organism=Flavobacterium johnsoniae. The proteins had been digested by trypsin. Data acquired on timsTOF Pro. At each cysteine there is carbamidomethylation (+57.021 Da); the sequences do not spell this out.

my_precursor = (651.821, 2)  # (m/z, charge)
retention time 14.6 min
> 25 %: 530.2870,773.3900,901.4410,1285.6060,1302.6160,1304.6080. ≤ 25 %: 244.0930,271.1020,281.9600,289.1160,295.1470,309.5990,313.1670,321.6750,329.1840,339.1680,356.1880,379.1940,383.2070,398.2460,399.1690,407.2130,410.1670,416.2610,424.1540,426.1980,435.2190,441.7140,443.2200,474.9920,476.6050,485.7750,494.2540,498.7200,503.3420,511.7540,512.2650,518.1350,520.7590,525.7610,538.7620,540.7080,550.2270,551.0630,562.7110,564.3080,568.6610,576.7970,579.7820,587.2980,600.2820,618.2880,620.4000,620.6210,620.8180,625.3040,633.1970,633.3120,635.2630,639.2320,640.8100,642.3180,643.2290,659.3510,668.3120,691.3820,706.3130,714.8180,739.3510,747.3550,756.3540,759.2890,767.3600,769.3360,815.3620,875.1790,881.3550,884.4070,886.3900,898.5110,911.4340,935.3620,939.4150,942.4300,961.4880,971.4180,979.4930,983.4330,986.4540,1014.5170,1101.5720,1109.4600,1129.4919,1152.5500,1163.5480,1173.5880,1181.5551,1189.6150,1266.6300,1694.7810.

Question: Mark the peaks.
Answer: {"y3+": 416.2610, "y5+": 659.3510, "y6+": 773.3900, "y7+": 901.4410, "y8+": 1014.5170, "y9+": 1101.5720, "b3+": 289.1160, "y5-NH3+": 642.3180, "y6-NH3+": 756.3540, "y7-NH3+": 884.4070, "b3-H2O+": 271.1020, "b9-NH3+": 983.4330, "int. SLQ": 329.1840}

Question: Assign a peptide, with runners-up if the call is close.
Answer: NSSLQNENIQR (99%)

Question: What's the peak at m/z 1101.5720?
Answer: Ion y9+ is the peak at m/z 1101.5720: the last 9 residues (SLQNENIQR), charge 1+.

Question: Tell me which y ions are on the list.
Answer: y3, y5, y6, y7, y8 and y9.